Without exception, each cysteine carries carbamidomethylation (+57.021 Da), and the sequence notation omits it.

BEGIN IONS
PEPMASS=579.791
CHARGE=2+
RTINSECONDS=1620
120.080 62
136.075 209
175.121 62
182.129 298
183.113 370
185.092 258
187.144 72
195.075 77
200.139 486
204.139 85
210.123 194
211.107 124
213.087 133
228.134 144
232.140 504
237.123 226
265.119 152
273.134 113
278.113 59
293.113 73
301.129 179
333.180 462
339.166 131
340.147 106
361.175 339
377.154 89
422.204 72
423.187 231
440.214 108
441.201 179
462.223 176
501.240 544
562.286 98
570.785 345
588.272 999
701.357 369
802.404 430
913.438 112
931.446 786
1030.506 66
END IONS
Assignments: {"175.121": "y1", "232.140": "y2", "501.240": "y5", "588.272": "y6", "701.357": "y7", "802.404": "y8", "931.446": "y9", "1030.506": "y10", "228.134": "b2", "913.438": "y9-H2O", "210.123": "b2-H2O", "211.107": "b2-NH3", "339.166": "b3-H2O", "340.147": "b3-NH3", "440.214": "b4-H2O", "441.201": "b4-NH3", "200.139": "a2", "570.785": "precursor-H2O²⁺", "185.092": "internal SP"}
Best match: QVETISPGDGR, 0.99
PTMs: none
Molecular formula: C47H79N15O19
Bond coverage: 8 of 10
Source protein: Peptidyl-prolyl cis-trans isomerase FKBP1A (FKBP1A, P62942)
Position in protein: 4-14
Protein's organism: Homo sapiens
Stretches of unproven order: P7-D9

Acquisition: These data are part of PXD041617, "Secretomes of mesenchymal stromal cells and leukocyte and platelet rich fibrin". Organism of origin: Homo sapiens. Digestion protease: trypsin. Data were collected with HCD fragmentation on LTQ Orbitrap Elite.